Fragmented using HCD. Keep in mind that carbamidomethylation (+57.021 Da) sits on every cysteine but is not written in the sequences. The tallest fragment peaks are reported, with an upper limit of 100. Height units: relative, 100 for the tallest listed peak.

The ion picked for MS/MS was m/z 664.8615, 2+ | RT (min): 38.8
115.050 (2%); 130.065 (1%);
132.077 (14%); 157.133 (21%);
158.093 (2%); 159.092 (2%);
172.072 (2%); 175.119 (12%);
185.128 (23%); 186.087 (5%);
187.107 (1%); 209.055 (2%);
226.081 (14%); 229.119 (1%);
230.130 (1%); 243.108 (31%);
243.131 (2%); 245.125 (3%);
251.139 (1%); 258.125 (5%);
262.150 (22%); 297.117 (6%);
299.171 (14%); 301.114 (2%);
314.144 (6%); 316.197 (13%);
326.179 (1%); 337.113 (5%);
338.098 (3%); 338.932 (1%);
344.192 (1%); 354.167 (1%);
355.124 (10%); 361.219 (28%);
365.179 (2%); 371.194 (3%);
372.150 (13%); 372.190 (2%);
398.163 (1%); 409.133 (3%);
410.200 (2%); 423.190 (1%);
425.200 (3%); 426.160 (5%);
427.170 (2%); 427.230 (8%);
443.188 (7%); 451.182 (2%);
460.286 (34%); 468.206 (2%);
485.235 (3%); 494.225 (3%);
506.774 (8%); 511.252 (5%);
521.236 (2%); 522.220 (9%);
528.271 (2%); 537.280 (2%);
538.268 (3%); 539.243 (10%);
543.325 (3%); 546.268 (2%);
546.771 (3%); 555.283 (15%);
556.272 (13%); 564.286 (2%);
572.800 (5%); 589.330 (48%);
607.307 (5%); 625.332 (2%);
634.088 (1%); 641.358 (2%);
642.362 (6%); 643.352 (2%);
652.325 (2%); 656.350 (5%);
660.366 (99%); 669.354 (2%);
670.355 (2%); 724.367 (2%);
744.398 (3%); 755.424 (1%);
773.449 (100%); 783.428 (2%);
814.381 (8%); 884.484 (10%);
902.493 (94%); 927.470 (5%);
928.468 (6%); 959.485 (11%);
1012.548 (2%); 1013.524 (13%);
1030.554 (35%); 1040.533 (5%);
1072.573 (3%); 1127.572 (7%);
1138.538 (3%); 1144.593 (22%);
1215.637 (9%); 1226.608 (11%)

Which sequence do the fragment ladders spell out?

The precursor appears at m/z 664.8615 with charge 2+; its neutral mass is 1327.708 Da.

y fragments, read from the C-terminus, starting with one water and one proton (19.018):
y1 175.119: +156.101 = R
y2 262.150: +87.031 = S
y3 361.219: +99.069 = V
y4 460.286: +99.067 = V
y5 589.330: +129.044 = E
y6 660.366: +71.036 = A
y7 773.449: +113.083 = L/I
y8 902.493: +129.044 = E
y9 1030.554: +128.061 = Q
y10 1144.593: +114.039 = N
y11 1215.637: +71.044 = A
Last y ion to MH+: 113.08 = L/I

b-ion ladder, read starting at the N-terminus, from a single proton (1.007):
b2 185.128: +184.121 = a gap that may be A + L/I (this step gives no order)
b3 299.171: +114.043 = N
b4 427.230: +128.059 = Q
b5 556.272: +129.042 = E
b6 669.354: +113.082 = L/I

The match is LANQELAEVVSR (calculated mass 1327.710 Da). The mass differences alone cannot distinguish L from I.

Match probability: 99%
Annotation:
157.133: a2
158.093: y1-NH3
175.119: y1
185.128: b2
186.087: int. AN
187.107: int. VS
229.119: int. EV
243.108: int. NQ
243.131: int. EL
245.125: y2-NH3
262.150: y2
299.171: b3
314.144: int. ANQ
344.192: y3-NH3
361.219: y3
371.194: int. QEL
372.150: int. NQE
410.200: b4-NH3
427.230: b4
443.188: int. ANQE
460.286: y4
485.235: int. NQEL
506.774: y9-H2O++
539.243: b5-NH3
556.272: b5
564.286: y10-NH3++
572.800: y10++
589.330: y5
641.358: a6
642.362: y6-H2O
652.325: b6-NH3
656.350: parent-NH3++
660.366: y6
669.354: b6
773.449: y7
884.484: y8-H2O
902.493: y8
1012.548: y9-H2O
1013.524: y9-NH3
1030.554: y9
1127.572: y10-NH3
1144.593: y10
1215.637: y11